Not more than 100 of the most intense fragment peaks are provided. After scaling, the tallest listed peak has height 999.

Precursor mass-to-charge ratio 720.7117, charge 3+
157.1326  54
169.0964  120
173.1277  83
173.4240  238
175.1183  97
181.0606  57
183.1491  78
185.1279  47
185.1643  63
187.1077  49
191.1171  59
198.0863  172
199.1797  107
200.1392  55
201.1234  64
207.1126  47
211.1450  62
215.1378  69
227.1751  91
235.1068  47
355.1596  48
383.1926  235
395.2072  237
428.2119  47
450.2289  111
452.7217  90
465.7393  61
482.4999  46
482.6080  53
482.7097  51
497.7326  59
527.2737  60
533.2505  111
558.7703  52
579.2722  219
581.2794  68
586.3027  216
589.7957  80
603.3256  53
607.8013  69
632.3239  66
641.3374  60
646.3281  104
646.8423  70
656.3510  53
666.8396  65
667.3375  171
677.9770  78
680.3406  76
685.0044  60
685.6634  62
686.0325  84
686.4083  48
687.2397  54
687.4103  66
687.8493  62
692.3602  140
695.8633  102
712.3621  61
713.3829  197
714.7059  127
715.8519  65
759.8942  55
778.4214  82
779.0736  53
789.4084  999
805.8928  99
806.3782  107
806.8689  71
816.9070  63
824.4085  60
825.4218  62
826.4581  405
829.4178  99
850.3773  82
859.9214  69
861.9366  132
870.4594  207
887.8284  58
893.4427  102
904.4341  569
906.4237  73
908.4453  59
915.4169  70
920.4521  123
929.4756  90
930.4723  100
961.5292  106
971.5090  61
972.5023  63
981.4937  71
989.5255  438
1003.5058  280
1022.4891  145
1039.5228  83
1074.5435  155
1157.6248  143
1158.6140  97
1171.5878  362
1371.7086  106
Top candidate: K[+58.0055]IVEQGIYPAVDPLESTSR (75%)
Neutral mass: 2159.113 Da
Peak annotations: 789.4084 is y7; 904.4341 is y8; 989.5255 is b8; 826.4581 is b7; 1171.5878 is y11; 1003.5058 is y9; 395.2072 is y7²⁺; 383.1926 is int(PAVD); 579.2722 is y5; 586.3027 is y11²⁺; 713.3829 is b6; 1074.5435 is y10; 1157.6248 is b10; 692.3602 is y6; 714.7059 is prec-H2O³⁺; 169.0964 is int(PA); 450.2289 is y4; 1371.7086 is b12; 961.5292 is a8; 175.1183 is y1; 452.7217 is y8²⁺; 183.1491 is int(PL-CO); 715.8519 is y13-NH3²⁺; 816.9070 is y15²⁺; 972.5023 is b8-NH3; 211.1450 is int(PL); 971.5090 is b8-H2O; 656.3510 is b5; 428.2119 is int(EQGI)

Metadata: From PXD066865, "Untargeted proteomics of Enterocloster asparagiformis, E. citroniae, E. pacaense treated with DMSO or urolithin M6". Sample details: material: cell lysate; treatment: vehicle (DMSO); time: 4 h. The protein sample was treated with trypsin for digestion. The peptides were measured on Orbitrap Fusion.